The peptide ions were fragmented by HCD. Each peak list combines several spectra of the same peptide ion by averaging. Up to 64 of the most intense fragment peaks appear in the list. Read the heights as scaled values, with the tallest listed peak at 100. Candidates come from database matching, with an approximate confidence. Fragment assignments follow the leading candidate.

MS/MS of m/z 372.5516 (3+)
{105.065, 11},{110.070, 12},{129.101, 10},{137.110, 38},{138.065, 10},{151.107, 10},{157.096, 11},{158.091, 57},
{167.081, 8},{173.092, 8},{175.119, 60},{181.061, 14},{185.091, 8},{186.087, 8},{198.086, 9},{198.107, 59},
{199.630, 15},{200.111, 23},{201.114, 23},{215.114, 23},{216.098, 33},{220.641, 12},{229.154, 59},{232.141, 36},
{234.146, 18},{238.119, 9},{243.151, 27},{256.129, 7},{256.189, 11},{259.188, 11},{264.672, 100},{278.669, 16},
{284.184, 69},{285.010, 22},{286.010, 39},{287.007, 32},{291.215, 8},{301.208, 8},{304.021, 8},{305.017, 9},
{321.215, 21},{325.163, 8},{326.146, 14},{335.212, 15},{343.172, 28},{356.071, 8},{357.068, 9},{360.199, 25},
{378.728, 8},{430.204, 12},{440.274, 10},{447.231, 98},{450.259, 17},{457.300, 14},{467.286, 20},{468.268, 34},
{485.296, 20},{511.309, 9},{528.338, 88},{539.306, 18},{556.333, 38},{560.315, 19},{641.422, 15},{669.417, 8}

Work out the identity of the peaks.
y1 = 175.119 | y2 = 232.141 | y3 = 360.199 | y4 = 447.231 | y5 = 560.315 | b1 = 301.208 | b1(2+) = 151.107 | b3 = 485.296 | b3(2+) = 243.151 | b4 = 556.333 | b4(2+) = 278.669 | b5 = 669.417 | b5(2+) = 335.212 | b6(2+) = 378.728 | y1-17 = 158.091 | y2-17 = 215.114 | y3-17 = 343.172 | y4-17 = 430.204 | b3-18 = 467.286 | b3-17 = 468.268 | b3-18(2+) = 234.146 | b4-17 = 539.306 | a3 = 457.300 | a4 = 528.338 | a5 = 641.422 | internal-PS-28 = 157.096 | internal-PS-18 = 167.081 | internal-PS = 185.091 | internal-QG = 186.087 | internal-SQ-18 = 198.086 | internal-SQ = 216.098 | internal-PSA-18 = 238.119 | internal-PSA = 256.129

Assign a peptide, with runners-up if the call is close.
- [+144.1021]-RPSALSQGR	near certain

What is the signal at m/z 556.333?
Ion b4 is the peak at m/z 556.333: the first 4 residues (RPSA), charge 1+.